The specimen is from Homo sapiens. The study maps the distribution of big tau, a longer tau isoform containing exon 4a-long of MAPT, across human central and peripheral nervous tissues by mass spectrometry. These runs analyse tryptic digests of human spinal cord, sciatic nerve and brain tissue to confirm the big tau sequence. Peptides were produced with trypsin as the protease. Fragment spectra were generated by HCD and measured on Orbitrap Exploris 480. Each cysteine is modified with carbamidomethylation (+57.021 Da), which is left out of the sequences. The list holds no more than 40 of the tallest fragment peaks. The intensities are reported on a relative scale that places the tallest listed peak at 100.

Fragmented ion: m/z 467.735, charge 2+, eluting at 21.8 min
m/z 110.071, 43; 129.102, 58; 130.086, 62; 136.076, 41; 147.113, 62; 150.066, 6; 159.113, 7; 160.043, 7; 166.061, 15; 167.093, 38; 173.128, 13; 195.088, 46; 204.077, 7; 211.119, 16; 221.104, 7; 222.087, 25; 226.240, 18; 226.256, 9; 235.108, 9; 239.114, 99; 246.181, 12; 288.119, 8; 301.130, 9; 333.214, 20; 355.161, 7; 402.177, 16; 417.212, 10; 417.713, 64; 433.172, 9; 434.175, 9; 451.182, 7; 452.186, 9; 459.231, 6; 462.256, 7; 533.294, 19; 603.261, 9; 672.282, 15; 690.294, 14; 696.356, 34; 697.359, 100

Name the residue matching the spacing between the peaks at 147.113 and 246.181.
A difference of 99.068 is observed; it matches valine (V), residue mass 99.068.

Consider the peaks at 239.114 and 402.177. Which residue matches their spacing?
Subtraction gives 163.063, which matches the residue mass of tyrosine (Y) (163.063).

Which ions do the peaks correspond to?
| m/z | ion |
|---|---|
| 147.113 | y1 +K |
| 246.181 | y2 +V |
| 333.214 | y3 +S |
| 462.256 | y4 +E |
| 533.294 | y5 +A |
| 696.356 | y6 +Y |
| 417.212 | y7++ +H |
| 239.114 | b2 +TH |
| 402.177 | b3 +Y |
| 129.102 | y1-H2O |
| 130.086 | y1-NH3 |
| 221.104 | b2-H2O |
| 211.119 | a2 |
| 235.108 | int YA |
| 288.119 | int AES |
| 301.130 | int HY |
| 451.182 | int YAES |
| 110.071 | immonium H |
| 136.076 | immonium Y |

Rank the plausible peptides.
THYAESVK
Posterior probability: 99%

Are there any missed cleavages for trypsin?
None.

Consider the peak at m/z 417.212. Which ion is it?
You are looking at y7++ at m/z 417.212, which corresponds to the last 7 residues (HYAESVK), charge 2+.

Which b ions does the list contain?
b2 and b3.

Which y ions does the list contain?
y1, y2, y3, y4, y5, y6 and y7.